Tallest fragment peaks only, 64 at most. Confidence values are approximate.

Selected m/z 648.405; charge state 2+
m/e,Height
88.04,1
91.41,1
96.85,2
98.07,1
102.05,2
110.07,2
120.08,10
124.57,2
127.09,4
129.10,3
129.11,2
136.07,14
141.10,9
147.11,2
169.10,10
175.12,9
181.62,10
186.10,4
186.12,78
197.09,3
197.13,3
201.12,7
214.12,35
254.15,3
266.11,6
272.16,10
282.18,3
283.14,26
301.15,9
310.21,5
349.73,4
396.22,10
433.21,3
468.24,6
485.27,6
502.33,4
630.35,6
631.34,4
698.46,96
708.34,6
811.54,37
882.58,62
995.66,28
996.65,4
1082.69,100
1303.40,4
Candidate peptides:
* NVSLALPVILTR	99%
Modified residues: none
Monoisotopic mass: 1294.7973 Da
Share of listed intensity explained: 83%
Bond coverage: 7 of 11
Measured neutral mass: 1294.795 Da
Peaks accounted for: 175.12 (y1), 502.33 (y4), 698.46 (y6), 349.73 (y6²⁺), 811.54 (y7), 882.58 (y8), 995.66 (y9), 1082.69 (y10), 214.12 (b2), 301.15 (b3), 485.27 (b5), 197.09 (b2-NH3), 283.14 (b3-H2O), 396.22 (b4-H2O), 468.24 (b5-NH3), 186.12 (a2), 197.13 (int PV), 201.12 (int SL), 254.15 (int SLA-H2O), 272.16 (int SLA), 310.21 (int LPV), 129.11 (imm R)

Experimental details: The biological material was derived from Arabidopsis thaliana. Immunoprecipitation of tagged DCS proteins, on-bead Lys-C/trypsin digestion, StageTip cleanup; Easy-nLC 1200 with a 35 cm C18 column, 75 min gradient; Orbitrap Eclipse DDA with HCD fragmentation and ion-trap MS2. Recorded for this sample: genotype: DCS3 overexpression (HA tag); treatment: immunoprecipitation bait DCS3 (HA tag). Proteins were proteolysed with trypsin. The technique used to fragment the peptides was HCD.